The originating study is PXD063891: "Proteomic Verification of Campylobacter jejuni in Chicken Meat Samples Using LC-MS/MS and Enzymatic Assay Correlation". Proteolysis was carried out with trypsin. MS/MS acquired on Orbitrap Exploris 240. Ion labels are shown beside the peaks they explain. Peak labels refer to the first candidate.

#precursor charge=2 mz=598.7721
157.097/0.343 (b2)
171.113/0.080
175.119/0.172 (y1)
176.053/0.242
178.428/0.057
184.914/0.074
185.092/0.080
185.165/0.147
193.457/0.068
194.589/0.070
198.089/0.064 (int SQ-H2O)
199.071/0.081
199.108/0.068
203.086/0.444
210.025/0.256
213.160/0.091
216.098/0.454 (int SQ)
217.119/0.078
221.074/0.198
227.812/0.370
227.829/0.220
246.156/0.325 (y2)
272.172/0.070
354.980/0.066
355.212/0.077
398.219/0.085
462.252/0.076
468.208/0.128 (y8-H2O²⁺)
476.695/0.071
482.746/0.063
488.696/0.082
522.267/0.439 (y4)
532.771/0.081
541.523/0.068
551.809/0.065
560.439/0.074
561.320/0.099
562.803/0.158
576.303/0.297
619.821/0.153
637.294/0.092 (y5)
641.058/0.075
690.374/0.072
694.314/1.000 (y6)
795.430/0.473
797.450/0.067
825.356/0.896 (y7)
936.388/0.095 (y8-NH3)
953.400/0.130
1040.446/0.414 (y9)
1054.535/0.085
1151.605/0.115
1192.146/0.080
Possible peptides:
1. GVSQMGDFEAR 0.99
Modified residues: none
Molecular formula: C49H77N15O18S
Theoretical neutral mass: 1195.5292 Da
Bonds covered: 7 of 10
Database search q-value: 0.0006
Neutral mass: 1195.530 Da